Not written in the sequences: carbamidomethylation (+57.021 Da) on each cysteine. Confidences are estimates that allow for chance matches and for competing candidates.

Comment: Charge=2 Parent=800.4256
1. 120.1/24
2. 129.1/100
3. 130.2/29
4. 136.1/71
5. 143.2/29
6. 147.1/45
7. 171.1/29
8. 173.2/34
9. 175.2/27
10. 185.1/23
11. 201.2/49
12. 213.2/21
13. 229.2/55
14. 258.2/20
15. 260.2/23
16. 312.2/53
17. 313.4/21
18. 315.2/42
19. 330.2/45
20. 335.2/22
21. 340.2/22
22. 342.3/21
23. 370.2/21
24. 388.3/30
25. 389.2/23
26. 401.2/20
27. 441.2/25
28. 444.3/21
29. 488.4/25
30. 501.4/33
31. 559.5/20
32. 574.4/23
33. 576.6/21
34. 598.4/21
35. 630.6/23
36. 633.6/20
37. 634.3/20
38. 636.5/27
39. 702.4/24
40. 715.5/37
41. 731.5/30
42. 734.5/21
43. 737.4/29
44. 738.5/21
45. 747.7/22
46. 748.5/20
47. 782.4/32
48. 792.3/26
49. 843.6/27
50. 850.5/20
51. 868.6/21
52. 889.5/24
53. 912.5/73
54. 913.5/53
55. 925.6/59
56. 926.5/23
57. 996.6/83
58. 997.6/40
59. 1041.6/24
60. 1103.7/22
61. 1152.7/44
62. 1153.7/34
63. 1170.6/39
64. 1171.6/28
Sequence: VAYNGVAGHTELQIK, very high
Chemical formula: C71H114N20O22; Calculated mass: 1598.8417 Da; Intensity explained: 38%; Bonds covered: 10 of 14; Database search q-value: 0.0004; Precursor neutral mass: 1598.837 Da
What each peak is:
1. 120.1/24 none
2. 129.1/100 y1-H2O
3. 130.2/29 none
4. 136.1/71 Y immonium
5. 143.2/29 a2
6. 147.1/45 y1
7. 171.1/29 b2
8. 173.2/34 none
9. 175.2/27 none
10. 185.1/23 none
11. 201.2/49 none
12. 213.2/21 none
13. 229.2/55 none
14. 258.2/20 none
15. 260.2/23 y2
16. 312.2/53 none
17. 313.4/21 none
18. 315.2/42 none
19. 330.2/45 none
20. 335.2/22 none
21. 340.2/22 none
22. 342.3/21 none
23. 370.2/21 y3-H2O
24. 388.3/30 y3
25. 389.2/23 none
26. 401.2/20 none
27. 441.2/25 none
28. 444.3/21 none
29. 488.4/25 none
30. 501.4/33 y4
31. 559.5/20 none
32. 574.4/23 none
33. 576.6/21 none
34. 598.4/21 none
35. 630.6/23 none
36. 633.6/20 none
37. 634.3/20 none
38. 636.5/27 none
39. 702.4/24 none
40. 715.5/37 y13²⁺
41. 731.5/30 y6
42. 734.5/21 none
43. 737.4/29 none
44. 738.5/21 none
45. 747.7/22 none
46. 748.5/20 none
47. 782.4/32 none
48. 792.3/26 none
49. 843.6/27 none
50. 850.5/20 y7-H2O
51. 868.6/21 y7
52. 889.5/24 none
53. 912.5/73 none
54. 913.5/53 none
55. 925.6/59 y8
56. 926.5/23 y8 isotope
57. 996.6/83 y9
58. 997.6/40 y9 isotope
59. 1041.6/24 none
60. 1103.7/22 none
61. 1152.7/44 y11
62. 1153.7/34 y11 isotope
63. 1170.6/39 none
64. 1171.6/28 none

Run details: Sample from Exaiptasia diaphana. Experimental condition: material: host tissue fraction (symbionts removed). Peptides were produced with trypsin as the protease. Instrument: Orbitrap Fusion Lumos, HCD. Fragments were measured at unit resolution, so match them within 0.5 m/z.